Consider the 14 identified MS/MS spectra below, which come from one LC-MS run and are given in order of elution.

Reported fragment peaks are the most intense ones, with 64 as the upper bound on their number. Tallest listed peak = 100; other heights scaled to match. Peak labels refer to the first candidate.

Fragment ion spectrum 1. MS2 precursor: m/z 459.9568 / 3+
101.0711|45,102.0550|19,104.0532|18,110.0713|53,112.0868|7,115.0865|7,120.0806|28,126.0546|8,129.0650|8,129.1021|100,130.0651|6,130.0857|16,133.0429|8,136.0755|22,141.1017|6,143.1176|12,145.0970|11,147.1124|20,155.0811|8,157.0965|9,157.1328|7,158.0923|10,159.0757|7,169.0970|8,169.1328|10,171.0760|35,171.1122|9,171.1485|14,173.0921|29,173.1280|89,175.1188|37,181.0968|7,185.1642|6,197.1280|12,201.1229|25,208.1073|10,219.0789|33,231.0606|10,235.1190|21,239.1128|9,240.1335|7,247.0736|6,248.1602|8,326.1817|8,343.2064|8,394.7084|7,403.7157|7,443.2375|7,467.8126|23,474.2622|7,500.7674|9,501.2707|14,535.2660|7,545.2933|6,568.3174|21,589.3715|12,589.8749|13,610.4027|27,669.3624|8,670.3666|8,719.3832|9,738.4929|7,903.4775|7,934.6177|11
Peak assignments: [(147.11, "y1"), (610.40, "y5"), (738.49, "y6"), (934.62, "y8"), (467.81, "y8 2+"), (589.37, "y11 2+"), (201.12, "b2"), (129.10, "y1-H2O"), (130.09, "y1-NH3"), (173.13, "a2"), (240.13, "internal AAP"), (112.09, "imm(R-NH3)"), (589.87, "y11 2+ isotope")]
Ranking:
#1 TVTAAPVKPLRPK, 90%
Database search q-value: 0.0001
Source protein: RRM domain-containing protein (PANT1444_LOCUS18554, A0A7S0ND29)
Location: 39-51
Probably mixed in: DMQPPHTPQPAR (3+, m/z 458.89): y1 175.12, b2 247.07, y3 343.21, y5 568.32, y6 669.36, y8 903.48

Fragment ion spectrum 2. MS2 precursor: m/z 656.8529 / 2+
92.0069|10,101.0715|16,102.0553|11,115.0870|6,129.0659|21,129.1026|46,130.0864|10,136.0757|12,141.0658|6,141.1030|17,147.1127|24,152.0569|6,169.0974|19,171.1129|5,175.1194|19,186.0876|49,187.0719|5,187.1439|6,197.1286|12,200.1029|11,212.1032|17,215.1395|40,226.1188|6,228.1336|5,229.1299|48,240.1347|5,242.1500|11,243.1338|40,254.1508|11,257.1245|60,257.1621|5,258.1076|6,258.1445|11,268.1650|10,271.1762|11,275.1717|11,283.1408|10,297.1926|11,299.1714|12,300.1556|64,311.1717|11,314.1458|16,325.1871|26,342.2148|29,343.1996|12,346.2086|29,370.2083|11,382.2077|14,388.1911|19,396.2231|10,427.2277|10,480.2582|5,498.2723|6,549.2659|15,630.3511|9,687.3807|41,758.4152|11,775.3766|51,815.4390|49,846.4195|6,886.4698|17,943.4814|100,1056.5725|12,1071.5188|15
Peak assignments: [(147.11, "y1"), (275.17, "y2"), (346.21, "y3"), (630.35, "y7"), (687.38, "y8"), (758.42, "y9"), (815.44, "y10"), (886.47, "y11"), (1056.57, "y13"), (129.07, "b2"), (186.09, "b3"), (257.12, "b4"), (370.21, "b5"), (427.23, "b6"), (498.27, "b7"), (129.10, "y1-H2O"), (130.09, "y1-NH3"), (257.16, "y2-H2O"), (258.14, "y2-NH3"), (480.26, "b7-H2O"), (101.07, "a2"), (229.13, "a4"), (342.21, "a5"), (171.11, "internal LG"), (200.10, "internal AQ"), (228.13, "internal GGI"), (242.15, "internal GAL"), (299.17, "internal GGAL")]
Ranking:
#1 AGGALGAGAGGGGIAQK, 99%
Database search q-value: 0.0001
Source protein: Uncharacterized protein (PANT1444_LOCUS11678, A0A7S0EQ26)
Location: 86-102
Probably mixed in: IEGAPAPASQMNK (2+, m/z 657.33): b2 243.13, b3 300.16, y7 775.38, y8 846.42, y11 1071.52

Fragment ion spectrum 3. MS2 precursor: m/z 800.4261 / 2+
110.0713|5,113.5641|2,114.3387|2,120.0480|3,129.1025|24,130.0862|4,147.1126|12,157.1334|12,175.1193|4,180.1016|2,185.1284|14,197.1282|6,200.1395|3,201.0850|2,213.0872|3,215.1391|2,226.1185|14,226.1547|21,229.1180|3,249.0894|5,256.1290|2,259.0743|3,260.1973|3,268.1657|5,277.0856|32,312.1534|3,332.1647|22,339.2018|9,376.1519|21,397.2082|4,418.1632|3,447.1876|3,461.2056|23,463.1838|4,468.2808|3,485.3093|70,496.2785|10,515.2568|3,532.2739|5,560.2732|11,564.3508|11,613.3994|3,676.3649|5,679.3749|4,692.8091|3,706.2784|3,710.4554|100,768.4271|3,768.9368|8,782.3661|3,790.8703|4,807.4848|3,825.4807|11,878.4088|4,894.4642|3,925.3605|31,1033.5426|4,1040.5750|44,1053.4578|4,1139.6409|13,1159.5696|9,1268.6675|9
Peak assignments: [(147.11, "y1"), (260.20, "y2"), (485.31, "y4"), (613.40, "y5"), (710.46, "y6"), (825.48, "y7"), (1040.58, "y9"), (1139.64, "y10"), (1268.67, "y11"), (185.13, "b2"), (332.16, "b3"), (461.21, "b4"), (560.27, "b5"), (129.10, "y1-H2O"), (130.09, "y1-NH3"), (468.28, "y4-NH3"), (268.17, "b3-CH4SO"), (397.21, "b4-CH4SO"), (496.28, "b5-CH4SO"), (157.13, "a2"), (768.43, "prec-CH4SO 2+"), (213.09, "internal DP"), (226.12, "internal PQ"), (226.15, "internal PK"), (229.12, "internal EV"), (249.09, "internal M[Oxidation]E-CO"), (259.07, "internal M[Oxidation]E-H2O"), (277.09, "internal M[Oxidation]E"), (339.20, "internal PQI"), (376.15, "internal M[Oxidation]EV"), (463.18, "internal M[Oxidation]EVS"), (564.35, "internal PKPQI")]
Ranking:
#1 ALM[Oxidation]EVSQDPKPQIK, 99%
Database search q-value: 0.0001

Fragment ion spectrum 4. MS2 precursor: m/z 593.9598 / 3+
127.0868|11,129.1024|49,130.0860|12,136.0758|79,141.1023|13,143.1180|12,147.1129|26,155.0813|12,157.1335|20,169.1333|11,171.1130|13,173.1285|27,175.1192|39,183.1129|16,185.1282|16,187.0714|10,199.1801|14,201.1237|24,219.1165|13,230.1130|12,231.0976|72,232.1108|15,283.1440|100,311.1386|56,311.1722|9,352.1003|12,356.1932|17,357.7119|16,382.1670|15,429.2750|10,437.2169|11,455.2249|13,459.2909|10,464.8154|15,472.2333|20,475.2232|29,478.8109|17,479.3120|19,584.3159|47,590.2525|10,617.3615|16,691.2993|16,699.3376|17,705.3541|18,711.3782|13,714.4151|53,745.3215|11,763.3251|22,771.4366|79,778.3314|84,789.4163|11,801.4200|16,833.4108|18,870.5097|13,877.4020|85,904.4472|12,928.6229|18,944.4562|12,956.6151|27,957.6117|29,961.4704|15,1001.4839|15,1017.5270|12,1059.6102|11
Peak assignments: [(147.11, "y1"), (459.29, "y5"), (617.36, "y7"), (714.42, "y8"), (357.71, "y8 2+"), (771.44, "y9"), (870.51, "y10"), (201.12, "b2"), (763.33, "b7"), (129.10, "y1-H2O"), (130.09, "y1-NH3"), (183.11, "b2-H2O"), (311.17, "b3-H2O"), (745.32, "b7-H2O"), (173.13, "a2"), (352.10, "internal GM[Oxidation]M[Oxidation]"), (455.22, "internal PSAGAA")]
Ranking:
#1 VTQTEGM[Oxidation]M[Oxidation]VGPSAGAAIK, 90%
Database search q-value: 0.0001
Source protein: Tryptophan synthase beta chain-like PALP domain-containing protein (PANT1444_LOCUS11588, A0A7S0EPT2)
Location: 324-341

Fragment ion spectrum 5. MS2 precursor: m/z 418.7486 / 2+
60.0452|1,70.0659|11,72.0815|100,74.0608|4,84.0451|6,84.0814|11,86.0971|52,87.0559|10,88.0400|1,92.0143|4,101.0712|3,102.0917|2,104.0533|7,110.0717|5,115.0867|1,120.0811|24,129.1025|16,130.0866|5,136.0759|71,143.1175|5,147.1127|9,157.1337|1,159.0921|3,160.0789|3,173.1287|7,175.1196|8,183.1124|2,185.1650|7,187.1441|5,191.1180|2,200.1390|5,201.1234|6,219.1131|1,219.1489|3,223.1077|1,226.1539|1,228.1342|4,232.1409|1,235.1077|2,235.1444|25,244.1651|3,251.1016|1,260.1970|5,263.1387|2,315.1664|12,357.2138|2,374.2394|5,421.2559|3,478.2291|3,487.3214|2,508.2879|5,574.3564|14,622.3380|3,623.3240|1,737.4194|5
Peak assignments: [(147.11, "y1"), (260.20, "y2"), (374.24, "y3"), (487.32, "y4"), (244.17, "y4 2+"), (574.36, "y5"), (737.42, "y6"), (263.14, "b2"), (129.10, "y1-H2O"), (130.09, "y1-NH3"), (357.21, "y3-NH3"), (235.14, "a2"), (173.13, "internal SL-CO"), (183.11, "internal SL-H2O"), (200.14, "internal LN-CO"), (201.12, "internal SL"), (223.11, "internal YS-CO"), (228.13, "internal LN"), (251.10, "internal YS"), (315.17, "internal SLN"), (478.23, "internal YSLN"), (60.05, "imm(S)"), (72.08, "imm(V)"), (84.08, "imm(K-NH3)"), (86.10, "imm(L/I)"), (87.06, "imm(N)"), (136.08, "imm(Y)")]
Ranking:
#1 VYSLNIK, 99%
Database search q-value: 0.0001
Source protein: Ribosomal protein S13 (rps13, G9FI79)
Location: 73-79

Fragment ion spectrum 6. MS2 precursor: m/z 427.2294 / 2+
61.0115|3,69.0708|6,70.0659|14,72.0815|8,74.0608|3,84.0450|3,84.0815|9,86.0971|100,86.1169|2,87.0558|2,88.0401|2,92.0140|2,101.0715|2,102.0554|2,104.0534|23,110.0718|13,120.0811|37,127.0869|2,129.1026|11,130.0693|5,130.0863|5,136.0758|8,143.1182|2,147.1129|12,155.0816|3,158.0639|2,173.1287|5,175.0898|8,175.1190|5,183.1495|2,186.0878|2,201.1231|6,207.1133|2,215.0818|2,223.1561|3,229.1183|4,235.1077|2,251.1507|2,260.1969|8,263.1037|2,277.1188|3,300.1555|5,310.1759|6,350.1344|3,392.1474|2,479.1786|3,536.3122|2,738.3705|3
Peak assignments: [(147.11, "y1"), (310.18, "y2"), (129.10, "y1-H2O"), (130.09, "y1-NH3"), (175.09, "a2"), (201.12, "internal DI-CO"), (229.12, "internal DI"), (300.16, "internal ADI"), (84.08, "imm(K-NH3)"), (86.10, "imm(L/I)"), (88.04, "imm(D)"), (104.05, "imm(M)"), (136.08, "imm(Y)")]
Ranking:
#1 MADILYK, 85%
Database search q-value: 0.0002
Source protein: CbbX (cbbX, G9FI56)
Location: 81-87

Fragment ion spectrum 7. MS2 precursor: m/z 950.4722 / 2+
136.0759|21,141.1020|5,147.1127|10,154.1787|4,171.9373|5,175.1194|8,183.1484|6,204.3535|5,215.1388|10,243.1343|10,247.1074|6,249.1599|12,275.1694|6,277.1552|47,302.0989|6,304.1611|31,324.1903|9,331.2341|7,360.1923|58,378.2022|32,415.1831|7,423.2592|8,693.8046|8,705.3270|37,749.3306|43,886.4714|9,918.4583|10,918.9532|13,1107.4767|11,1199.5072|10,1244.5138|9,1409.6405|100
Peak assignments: [(175.12, "y1"), (304.16, "y2"), (1199.51, "y10"), (1409.64, "y12"), (705.33, "y12 2+"), (277.16, "b2"), (378.20, "b3"), (360.19, "b3-H2O"), (249.16, "a2"), (215.14, "internal TI"), (136.08, "imm(Y)")]
Ranking:
#1 LYTIPIGTQNEHNDER, 90%
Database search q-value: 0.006
Source protein: Uncharacterized protein (PANT1444_LOCUS1888, A0A7S0HAM3)
Location: 201-216

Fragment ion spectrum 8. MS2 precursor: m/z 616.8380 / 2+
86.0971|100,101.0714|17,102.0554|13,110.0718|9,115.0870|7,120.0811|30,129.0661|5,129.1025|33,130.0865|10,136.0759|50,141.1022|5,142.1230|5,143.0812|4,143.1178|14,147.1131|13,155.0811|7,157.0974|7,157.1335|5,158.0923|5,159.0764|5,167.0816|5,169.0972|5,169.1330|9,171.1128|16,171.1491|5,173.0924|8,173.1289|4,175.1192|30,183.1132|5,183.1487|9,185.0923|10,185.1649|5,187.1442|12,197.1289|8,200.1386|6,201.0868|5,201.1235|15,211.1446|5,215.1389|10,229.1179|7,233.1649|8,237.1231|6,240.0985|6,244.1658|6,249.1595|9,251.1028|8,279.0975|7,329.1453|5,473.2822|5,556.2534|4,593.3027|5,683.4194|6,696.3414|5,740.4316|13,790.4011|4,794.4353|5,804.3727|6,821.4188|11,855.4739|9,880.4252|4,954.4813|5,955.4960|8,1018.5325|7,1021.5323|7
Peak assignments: [(175.12, "y1"), (473.28, "y4"), (683.42, "y6"), (855.47, "y8"), (1018.53, "y9"), (215.14, "b2"), (158.09, "y1-NH3"), (197.13, "b2-H2O"), (187.14, "a2"), (86.10, "imm(L/I)"), (101.07, "imm(Q)"), (136.08, "imm(Y)")]
Ranking:
#1 LTYDGPLAVQR, 99%
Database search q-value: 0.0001
Source protein: protein disulfide-isomerase (PANT1444_LOCUS3123, A0A7S0H903)
Location: 236-246

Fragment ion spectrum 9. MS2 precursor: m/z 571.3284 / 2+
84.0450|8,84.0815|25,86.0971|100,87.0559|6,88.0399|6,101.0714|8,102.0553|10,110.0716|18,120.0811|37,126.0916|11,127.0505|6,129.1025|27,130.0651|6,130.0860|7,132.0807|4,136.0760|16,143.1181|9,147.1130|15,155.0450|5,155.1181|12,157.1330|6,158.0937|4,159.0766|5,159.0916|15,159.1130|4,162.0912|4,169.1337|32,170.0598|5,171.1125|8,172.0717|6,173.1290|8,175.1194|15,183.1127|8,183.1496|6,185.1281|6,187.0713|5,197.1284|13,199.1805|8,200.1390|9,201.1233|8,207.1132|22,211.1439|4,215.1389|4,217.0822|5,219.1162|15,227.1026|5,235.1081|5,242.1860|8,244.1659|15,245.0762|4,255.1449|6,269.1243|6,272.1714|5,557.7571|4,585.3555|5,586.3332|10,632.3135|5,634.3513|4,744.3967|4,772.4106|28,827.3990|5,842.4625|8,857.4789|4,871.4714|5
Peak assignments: [(147.11, "y1"), (585.36, "y5"), (842.46, "y8"), (201.12, "b2"), (129.10, "y1-H2O"), (130.09, "y1-NH3"), (242.19, "y2-H2O"), (183.11, "b2-H2O"), (173.13, "a2"), (84.05, "imm(E-H2O)"), (84.08, "imm(K-NH3)"), (86.10, "imm(L/I)"), (88.04, "imm(D)"), (102.06, "imm(E)")]
Ranking:
#1 ISVGEAPDLIK, 90%
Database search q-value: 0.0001
Source protein: GOLD domain-containing protein (PANT1444_LOCUS6838, A0A7S0ECA5)
Location: 108-118

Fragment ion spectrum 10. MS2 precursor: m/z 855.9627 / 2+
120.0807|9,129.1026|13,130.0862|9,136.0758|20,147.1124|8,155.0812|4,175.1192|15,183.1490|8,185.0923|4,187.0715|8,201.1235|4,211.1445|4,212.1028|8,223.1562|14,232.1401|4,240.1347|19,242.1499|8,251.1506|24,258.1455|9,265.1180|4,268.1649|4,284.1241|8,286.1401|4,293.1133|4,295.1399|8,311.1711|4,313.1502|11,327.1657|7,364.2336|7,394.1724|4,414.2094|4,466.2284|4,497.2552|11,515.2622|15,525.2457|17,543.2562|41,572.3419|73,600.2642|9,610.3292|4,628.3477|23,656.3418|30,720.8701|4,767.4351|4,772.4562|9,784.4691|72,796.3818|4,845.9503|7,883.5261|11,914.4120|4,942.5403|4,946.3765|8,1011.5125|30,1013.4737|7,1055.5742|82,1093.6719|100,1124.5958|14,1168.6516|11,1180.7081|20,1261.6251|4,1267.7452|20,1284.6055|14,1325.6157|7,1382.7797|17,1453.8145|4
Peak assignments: [(147.11, "y1"), (572.34, "y5"), (772.46, "y7"), (1055.57, "y10"), (1168.65, "y11"), (293.11, "b2"), (543.26, "b4"), (656.34, "b5"), (129.10, "y1-H2O"), (130.09, "y1-NH3"), (525.25, "b4-H2O"), (265.12, "a2"), (515.26, "a4"), (628.35, "a5"), (284.12, "internal PAD"), (295.14, "internal PNT-H2O"), (311.17, "internal VPN"), (313.15, "internal PNT"), (364.23, "internal LHL"), (136.08, "imm(Y)")]
Ranking:
#1 EYLHLPADTVPNTLK, 90%
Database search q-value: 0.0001
Source protein: Plectin/eS10 N-terminal domain-containing protein (PANT1444_LOCUS13792, A0A7S0HMZ6)
Location: 78-92
Probably mixed in: GTVADSSPIVPISAQLR (2+, m/z 855.97): y1 175.12, b3 258.15, y7 784.47, y10 1093.67, y11 1180.71, y12 1267.75

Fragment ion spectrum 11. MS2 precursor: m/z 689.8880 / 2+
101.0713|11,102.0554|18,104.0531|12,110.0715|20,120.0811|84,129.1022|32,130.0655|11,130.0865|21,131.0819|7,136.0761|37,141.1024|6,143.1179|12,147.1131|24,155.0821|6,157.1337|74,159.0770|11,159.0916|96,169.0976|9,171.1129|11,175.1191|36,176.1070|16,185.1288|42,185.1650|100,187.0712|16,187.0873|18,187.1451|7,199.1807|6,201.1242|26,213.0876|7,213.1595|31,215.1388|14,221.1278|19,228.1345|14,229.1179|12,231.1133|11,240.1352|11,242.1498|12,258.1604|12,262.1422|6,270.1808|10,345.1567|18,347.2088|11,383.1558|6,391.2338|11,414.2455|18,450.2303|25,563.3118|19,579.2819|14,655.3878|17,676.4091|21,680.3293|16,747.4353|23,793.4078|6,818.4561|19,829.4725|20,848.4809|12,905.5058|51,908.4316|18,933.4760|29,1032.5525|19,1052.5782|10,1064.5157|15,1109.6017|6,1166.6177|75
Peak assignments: [(175.12, "y1"), (450.23, "y4"), (563.31, "y5"), (747.44, "y7"), (848.48, "y8"), (905.51, "y9"), (1052.58, "y10"), (1109.60, "y11"), (1166.62, "y12"), (213.16, "b2"), (270.18, "b3"), (185.17, "a2"), (228.13, "internal LGG"), (120.08, "imm(F)")]
Ranking:
#1 VLGGFGTAIISTSR, 99%
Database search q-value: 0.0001
Source protein: Ribosomal protein S8 (rps8, G9FI74)
Location: 97-110

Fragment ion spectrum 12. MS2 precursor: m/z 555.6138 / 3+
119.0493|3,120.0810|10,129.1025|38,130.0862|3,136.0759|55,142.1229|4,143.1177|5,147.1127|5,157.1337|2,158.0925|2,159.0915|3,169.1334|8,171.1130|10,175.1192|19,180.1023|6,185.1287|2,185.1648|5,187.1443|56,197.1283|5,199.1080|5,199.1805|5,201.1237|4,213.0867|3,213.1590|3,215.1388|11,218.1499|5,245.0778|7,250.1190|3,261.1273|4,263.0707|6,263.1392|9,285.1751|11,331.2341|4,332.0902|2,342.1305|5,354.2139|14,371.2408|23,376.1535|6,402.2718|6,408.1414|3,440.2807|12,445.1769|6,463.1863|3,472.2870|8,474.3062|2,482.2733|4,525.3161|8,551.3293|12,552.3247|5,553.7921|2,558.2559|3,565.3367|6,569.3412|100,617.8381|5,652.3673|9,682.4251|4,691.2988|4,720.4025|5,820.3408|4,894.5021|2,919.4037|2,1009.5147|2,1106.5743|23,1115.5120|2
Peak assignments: [(175.12, "y1"), (371.24, "y3"), (472.29, "y4"), (569.34, "y5"), (285.18, "y5 2+"), (682.43, "y6"), (261.13, "b2"), (376.15, "b3"), (463.19, "b4"), (691.30, "b6"), (820.34, "b7"), (158.09, "y1-NH3"), (354.21, "y3-NH3"), (551.33, "y5-H2O"), (197.13, "b2-CH4SO"), (445.18, "b4-H2O"), (558.26, "b5-H2O"), (919.40, "b8-CH4SO"), (171.11, "internal PT-CO"), (199.11, "internal PT"), (201.12, "internal SI"), (245.08, "internal DE"), (263.07, "internal M[Oxidation]D"), (408.14, "internal DEY"), (136.08, "imm(Y)")]
Ranking:
#1 LM[Oxidation]DSIDEYIPTPVR, 99%
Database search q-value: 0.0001
Source protein: Elongation factor Tu (tufA, G9FI86)
Location: 202-215

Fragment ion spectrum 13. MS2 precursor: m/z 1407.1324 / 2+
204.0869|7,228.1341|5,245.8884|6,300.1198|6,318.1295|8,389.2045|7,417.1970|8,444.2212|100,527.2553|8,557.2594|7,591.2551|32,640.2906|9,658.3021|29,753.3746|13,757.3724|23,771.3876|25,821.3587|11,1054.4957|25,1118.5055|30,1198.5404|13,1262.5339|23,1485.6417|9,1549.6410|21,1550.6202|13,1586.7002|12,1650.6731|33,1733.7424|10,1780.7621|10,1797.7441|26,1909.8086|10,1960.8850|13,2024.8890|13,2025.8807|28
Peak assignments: [(444.22, "y4"), (591.26, "y5"), (821.36, "y7"), (1118.51, "y10"), (1262.53, "y12"), (1549.64, "y15"), (1650.67, "y16"), (1797.74, "y17"), (2024.89, "y19"), (318.13, "b3"), (417.20, "b4"), (527.26, "y5-CH4SO"), (1054.50, "y10-CH4SO"), (1733.74, "y17-CH4SO"), (300.12, "b3-H2O"), (557.26, "b6-H2O"), (658.30, "b7-H2O"), (771.39, "b8-H2O"), (389.20, "a4"), (228.13, "internal VQ"), (2025.88, "y19 isotope")]
Ranking:
#1 TTDVTGTIVQFTGDDGSPAEMVM[Oxidation]PGDR, 90%
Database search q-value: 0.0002
Source protein: Elongation factor Tu (tufA, G9FI86)
Location: 345-371

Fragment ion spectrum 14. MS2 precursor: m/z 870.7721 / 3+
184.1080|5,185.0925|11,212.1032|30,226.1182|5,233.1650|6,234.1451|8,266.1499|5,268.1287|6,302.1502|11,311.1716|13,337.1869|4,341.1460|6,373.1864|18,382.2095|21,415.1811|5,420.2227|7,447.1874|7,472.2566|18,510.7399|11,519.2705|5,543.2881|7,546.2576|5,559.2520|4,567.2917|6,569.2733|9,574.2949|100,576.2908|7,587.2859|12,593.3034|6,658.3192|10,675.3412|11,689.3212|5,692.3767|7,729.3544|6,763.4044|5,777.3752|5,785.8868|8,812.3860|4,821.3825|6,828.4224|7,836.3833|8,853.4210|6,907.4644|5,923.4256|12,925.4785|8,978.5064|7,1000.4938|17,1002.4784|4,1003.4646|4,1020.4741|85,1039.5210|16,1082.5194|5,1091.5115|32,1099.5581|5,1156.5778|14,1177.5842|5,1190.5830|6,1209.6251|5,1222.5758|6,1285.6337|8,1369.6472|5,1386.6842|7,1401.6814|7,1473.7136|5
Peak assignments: [(574.29, "y6"), (689.32, "y7"), (836.38, "y8"), (923.43, "y9"), (1020.47, "y10"), (510.74, "y10 2+"), (1091.51, "y11"), (546.26, "y11 2+"), (1190.58, "y12"), (1401.68, "y14"), (472.26, "b5"), (543.29, "b6"), (828.42, "b9"), (925.48, "b10"), (1209.63, "b13"), (302.15, "y3-NH3"), (1002.48, "y10-H2O"), (587.29, "y12-NH3 2+"), (907.46, "b10-H2O"), (184.11, "internal NP-CO"), (185.09, "internal PS"), (212.10, "internal NP"), (226.12, "internal APG"), (311.17, "internal PNV"), (341.15, "internal DAPG"), (373.19, "internal PGFA"), (382.21, "internal PGLN"), (447.19, "internal PSFD"), (593.30, "internal PGLNPN")]
Ranking:
#1 AVPGFAVDAPGLNPNVAPSFDPASGSR, 90%
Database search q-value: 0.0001
Source protein: Ketosynthase family 3 (KS3) domain-containing protein (PANT1444_LOCUS18837, A0A7S0NDG9)
Location: 436-462

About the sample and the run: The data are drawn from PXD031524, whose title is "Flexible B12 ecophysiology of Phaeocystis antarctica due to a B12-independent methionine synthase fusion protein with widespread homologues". The origin of the sample is Phaeocystis antarctica. The study examines how the Antarctic haptophyte Phaeocystis antarctica responds to a matrix of iron and vitamin B12 conditions, testing whether it requires B12. Cultures were analysed by label-free shotgun proteomics with proteogenomics, which detected a B12-independent methionine synthase fusion protein (MetE-fusion). Digestion enzyme: trypsin. For these measurements the instrument was Q Exactive.